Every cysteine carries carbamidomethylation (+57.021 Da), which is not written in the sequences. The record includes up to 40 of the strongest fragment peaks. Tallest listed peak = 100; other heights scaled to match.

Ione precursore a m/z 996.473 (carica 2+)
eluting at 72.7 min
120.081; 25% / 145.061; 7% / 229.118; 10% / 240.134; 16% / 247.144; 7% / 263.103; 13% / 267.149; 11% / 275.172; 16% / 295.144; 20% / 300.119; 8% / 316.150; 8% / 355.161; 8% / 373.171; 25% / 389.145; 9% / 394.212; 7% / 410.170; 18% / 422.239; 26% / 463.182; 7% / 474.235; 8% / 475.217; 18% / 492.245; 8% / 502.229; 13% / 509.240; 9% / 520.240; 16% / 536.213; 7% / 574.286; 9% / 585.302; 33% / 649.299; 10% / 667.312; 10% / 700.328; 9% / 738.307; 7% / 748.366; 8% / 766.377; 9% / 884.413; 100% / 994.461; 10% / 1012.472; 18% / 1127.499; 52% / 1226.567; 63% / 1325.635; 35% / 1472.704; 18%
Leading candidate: GSLDFFVVDQPSDYFGAK (prob. 99%)
Molecular formula: C93H130N20O29; Explained intensity: 92%; Backbone bonds with an ion: 12 of 17; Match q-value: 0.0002; Measured neutral mass: 1990.931 Da
Ions assigned: 120.081 F immonium, 145.061 b2, 229.118 internal-LD, 240.134 b3-18, 247.144 internal-FV, 263.103 internal-DF, 267.149 internal-FF-28, 275.172 y3, 295.144 internal-FF, 300.119 internal-PSD, 316.150 internal-SLD, 355.161 b4-18, 373.171 b4, 394.212 internal-FFV, 410.170 internal-DFF, 422.239 y4, 463.182 internal-PSDY, 492.245 a5, 502.229 b5-18, 509.240 internal-DFFV, 520.240 b5, 585.302 y5, 649.299 b6-18, 667.312 b6, 700.328 y6, 748.366 b7-18, 766.377 b7, 884.413 y8, 994.461 y9-18, 1012.472 y9, 1127.499 y10, 1226.567 y11, 1325.635 y12, 1472.704 y13

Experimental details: enzyme=trypsin. Instrument and fragmentation method: Orbitrap Exploris 480, HCD.